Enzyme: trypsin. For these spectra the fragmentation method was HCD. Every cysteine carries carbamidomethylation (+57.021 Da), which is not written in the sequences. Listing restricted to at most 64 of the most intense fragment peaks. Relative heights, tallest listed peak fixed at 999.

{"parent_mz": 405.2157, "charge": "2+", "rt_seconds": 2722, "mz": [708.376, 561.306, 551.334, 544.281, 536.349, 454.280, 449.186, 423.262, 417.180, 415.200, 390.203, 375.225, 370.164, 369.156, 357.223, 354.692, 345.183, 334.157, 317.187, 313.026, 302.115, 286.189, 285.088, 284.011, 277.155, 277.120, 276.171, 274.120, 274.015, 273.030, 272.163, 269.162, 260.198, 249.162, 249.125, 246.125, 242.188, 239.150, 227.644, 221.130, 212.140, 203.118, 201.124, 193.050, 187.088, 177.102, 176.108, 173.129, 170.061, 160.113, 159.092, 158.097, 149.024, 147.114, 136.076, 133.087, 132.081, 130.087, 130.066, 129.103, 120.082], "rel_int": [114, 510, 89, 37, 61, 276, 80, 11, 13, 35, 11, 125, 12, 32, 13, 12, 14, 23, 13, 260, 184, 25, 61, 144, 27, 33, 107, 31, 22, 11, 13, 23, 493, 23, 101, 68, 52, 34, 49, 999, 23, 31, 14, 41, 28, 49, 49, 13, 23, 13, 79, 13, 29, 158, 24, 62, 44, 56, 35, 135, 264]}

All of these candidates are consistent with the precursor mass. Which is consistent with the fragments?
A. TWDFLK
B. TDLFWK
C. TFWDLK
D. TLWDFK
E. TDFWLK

Best fit: C
Ion matches (b and y): 4 for A, 3 for B, 7 for C, 3 for D and 4 for E.

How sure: very high, 98%
Peak annotations: {"120.082": "imm. F", "129.103": "y_1-H2O+", "130.087": "y_1-NH3+", "147.114": "y_1+", "159.092": "imm. W", "221.130": "a_2+", "242.188": "y_2-H2O+", "249.125": "b_2+", "260.198": "y_2+", "274.120": "int. WD-CO", "302.115": "int. WD", "334.157": "int. FW", "354.692": "y_5++", "375.225": "y_3+", "415.200": "int. WDL", "449.186": "int. FWD", "544.281": "y_4-NH3+", "561.306": "y_4+", "708.376": "y_5+"}